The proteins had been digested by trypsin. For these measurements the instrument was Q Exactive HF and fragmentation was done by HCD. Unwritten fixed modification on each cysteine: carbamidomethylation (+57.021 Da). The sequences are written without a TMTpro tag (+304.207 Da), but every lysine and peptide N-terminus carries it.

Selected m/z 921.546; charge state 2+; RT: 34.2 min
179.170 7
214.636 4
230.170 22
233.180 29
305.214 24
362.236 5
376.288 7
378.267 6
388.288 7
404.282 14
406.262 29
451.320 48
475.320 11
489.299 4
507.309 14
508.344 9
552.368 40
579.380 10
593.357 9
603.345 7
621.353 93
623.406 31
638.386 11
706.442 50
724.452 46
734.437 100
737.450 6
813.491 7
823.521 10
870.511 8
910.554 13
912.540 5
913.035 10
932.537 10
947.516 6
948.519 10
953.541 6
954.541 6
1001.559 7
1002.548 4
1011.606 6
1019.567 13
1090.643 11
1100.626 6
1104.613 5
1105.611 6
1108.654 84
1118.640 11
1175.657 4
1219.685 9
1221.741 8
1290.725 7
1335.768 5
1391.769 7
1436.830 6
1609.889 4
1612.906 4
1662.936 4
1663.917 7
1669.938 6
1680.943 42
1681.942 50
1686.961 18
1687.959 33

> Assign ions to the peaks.
y1 +K	451.320
y2 +T	552.368
y3 +A	623.406
y4 +T	724.452
y5 +V	823.521
y6 +S	910.554
y7 +T	1011.606
y8 +P	1108.654
y9 +L	1221.741
y11 +TN	1436.830
b1 +T	406.262
b2 +T	507.309
b3 +N	621.353
b4 +L	734.437
b6 +PT	932.537
b7 +S	1019.567
b8 +V	1118.640
b9 +T	1219.685
b10 +A	1290.725
b11 +T	1391.769
y4-H2O	706.442
y8-H2O	1090.643
b2-H2O	489.299
b3-H2O	603.345
b7-H2O	1001.559
b7-NH3	1002.548
b8-H2O	1100.626
a1	378.267
a3	593.357
p-H2O 2+	912.540
p-NH3 2+	913.035
cleaved tag	305.214

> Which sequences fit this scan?
TTNLPTSVTATK (high)